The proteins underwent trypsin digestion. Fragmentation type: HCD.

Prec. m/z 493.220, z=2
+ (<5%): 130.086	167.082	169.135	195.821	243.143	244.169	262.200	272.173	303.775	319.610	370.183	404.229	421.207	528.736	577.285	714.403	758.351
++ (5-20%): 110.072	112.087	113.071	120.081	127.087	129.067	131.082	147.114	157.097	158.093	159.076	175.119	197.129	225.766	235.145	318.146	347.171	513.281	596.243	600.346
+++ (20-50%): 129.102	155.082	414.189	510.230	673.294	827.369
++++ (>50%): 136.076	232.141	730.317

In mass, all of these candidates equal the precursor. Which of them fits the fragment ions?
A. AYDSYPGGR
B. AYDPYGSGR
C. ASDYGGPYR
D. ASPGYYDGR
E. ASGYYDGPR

D

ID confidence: almost certain
Annotated peaks:
| m/z | ion |
|---|---|
| 112.09 | immonium R-NH3 |
| 127.09 | int. PG-CO |
| 131.08 | a2+ |
| 136.08 | immonium Y |
| 155.08 | int. PG |
| 158.09 | y1-NH3+ |
| 159.08 | b2+ |
| 175.12 | y1+ |
| 232.14 | y2+ |
| 318.15 | int. PGY |
| 347.17 | y3+ |
| 414.19 | y7++ |
| 510.23 | y4+ |
| 673.29 | y5+ |
| 730.32 | y6+ |
| 827.37 | y7+ |